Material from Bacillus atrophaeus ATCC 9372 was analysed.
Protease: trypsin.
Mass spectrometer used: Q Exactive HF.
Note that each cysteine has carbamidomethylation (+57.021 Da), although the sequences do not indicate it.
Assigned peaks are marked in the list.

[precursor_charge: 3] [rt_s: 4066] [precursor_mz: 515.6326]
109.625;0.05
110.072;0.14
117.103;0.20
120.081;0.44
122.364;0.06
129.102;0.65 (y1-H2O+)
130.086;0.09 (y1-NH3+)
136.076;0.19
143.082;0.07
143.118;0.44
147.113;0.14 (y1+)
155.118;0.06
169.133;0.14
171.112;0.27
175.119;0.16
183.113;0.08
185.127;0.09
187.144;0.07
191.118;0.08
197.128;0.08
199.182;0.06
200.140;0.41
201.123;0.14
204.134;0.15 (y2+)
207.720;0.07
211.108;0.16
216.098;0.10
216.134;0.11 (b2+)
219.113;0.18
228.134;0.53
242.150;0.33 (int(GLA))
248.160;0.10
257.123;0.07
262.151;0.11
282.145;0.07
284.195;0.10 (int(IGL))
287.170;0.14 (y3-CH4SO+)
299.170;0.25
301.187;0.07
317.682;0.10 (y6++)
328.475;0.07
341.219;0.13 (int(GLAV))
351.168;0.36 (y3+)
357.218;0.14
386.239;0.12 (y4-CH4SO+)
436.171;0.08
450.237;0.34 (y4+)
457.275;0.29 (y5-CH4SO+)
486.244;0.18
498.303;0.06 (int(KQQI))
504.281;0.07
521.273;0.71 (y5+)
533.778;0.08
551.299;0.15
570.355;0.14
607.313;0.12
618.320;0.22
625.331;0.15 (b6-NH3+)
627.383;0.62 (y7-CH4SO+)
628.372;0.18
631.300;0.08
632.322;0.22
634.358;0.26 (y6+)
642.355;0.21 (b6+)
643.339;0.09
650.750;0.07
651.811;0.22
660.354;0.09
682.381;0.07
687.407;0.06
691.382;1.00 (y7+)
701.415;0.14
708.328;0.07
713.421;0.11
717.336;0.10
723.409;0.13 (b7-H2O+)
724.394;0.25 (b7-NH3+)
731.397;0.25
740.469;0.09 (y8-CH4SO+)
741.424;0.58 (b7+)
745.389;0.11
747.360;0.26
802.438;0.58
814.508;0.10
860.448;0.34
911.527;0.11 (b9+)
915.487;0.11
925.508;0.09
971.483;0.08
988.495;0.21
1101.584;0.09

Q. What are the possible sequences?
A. {"SKQQIGVIGLAVM(+15.99)GK": "secure"}
Apparently also in the isolation window: VQAFLQLDEEKAR, 3+, precursor 516.28. Ions: 175.119 = y1+, 228.134 = b2+, 299.170 = b3+, 747.360 = y6+, 860.448 = y7+, 915.487 = b8+, 1101.584 = y9+